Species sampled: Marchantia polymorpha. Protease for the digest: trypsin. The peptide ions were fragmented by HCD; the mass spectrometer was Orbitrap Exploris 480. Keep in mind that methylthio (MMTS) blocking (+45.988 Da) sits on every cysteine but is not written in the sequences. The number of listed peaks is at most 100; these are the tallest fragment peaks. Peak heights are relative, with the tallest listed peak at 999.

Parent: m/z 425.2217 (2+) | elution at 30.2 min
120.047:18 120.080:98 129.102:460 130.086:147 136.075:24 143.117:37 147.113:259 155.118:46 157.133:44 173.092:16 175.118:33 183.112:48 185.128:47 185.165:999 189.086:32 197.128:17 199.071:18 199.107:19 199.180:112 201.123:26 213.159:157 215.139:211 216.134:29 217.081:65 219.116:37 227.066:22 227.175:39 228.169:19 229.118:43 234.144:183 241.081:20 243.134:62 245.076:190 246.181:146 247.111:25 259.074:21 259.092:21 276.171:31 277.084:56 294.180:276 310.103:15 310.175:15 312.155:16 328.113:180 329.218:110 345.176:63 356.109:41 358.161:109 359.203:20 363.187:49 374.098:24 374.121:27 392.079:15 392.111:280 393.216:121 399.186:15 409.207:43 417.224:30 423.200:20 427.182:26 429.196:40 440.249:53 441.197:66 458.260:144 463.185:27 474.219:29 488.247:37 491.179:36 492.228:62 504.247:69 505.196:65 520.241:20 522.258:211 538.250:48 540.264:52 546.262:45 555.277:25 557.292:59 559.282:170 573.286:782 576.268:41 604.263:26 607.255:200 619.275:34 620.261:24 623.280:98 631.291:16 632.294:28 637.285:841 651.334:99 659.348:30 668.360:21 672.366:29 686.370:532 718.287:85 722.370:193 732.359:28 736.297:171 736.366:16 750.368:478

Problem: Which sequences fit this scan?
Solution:
1. VLDEM[Oxidation]VK	secure

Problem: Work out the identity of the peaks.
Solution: 129.102: y1-H2O, 130.086: y1-NH3, 147.113: y1, 185.165: a2, 213.159: b2, 228.169: y2-H2O, 246.181: y2, 310.175: b3-H2O, 329.218: y3-CH4SO, 358.161: internal-LDE, 374.098: internal-DEM[Oxidation]-H2O, 392.111: internal-DEM[Oxidation], 393.216: y3, 458.260: y4-CH4SO, 491.179: internal-DEM[Oxidation]V, 504.247: y4-H2O, 505.196: internal-LDEM[Oxidation], 522.258: y4, 540.264: b5-CH4SO, 573.286: y5-CH4SO, 576.268: a5, 604.263: b5, 619.275: y5-H2O, 620.261: y5-NH3, 637.285: y5, 686.370: y6-CH4SO, 732.359: y6-H2O, 750.368: y6
Likely interfering peptide: KALEDFK (2+, m/z 425.74): 294.180: y2, 409.207: y3, 538.250: y4, 557.292: b5, 651.334: y5, 722.370: y6